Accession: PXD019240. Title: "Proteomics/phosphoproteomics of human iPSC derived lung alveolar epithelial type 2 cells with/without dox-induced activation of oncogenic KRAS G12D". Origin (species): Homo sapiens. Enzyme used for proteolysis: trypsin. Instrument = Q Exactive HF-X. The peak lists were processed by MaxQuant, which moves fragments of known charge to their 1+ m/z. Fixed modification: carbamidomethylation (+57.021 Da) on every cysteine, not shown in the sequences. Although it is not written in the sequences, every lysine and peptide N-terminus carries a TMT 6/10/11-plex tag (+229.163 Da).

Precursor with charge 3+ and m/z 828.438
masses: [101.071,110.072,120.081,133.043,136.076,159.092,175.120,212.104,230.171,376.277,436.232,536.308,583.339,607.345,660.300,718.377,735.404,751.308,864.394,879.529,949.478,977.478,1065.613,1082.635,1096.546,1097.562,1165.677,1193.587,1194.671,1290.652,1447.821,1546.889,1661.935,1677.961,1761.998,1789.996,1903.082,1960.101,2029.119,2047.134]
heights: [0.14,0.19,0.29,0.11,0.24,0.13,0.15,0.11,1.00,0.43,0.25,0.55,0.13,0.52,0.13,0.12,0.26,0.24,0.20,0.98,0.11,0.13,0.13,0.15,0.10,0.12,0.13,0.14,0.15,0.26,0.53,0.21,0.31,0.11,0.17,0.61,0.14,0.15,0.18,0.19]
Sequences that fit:
* IRPPADWQPPFAVEVDNFR	90%
Formula: C113[13C]4H172N29[15N]O30
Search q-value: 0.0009
Precursor neutral mass: 2482.292 Da
Order not shown by the fragments: I1-D6, A12-D16, N17-F18
Matched peaks:
- cleaved tag, 230.171
- b6, 879.529
- immonium F, 120.081
- y11, 1290.652
- y3, 436.232
- y1, 175.120
- immonium Q, 101.071
- b7, 1065.613
- immonium W, 159.092
- y8, 949.478
- y9, 1096.546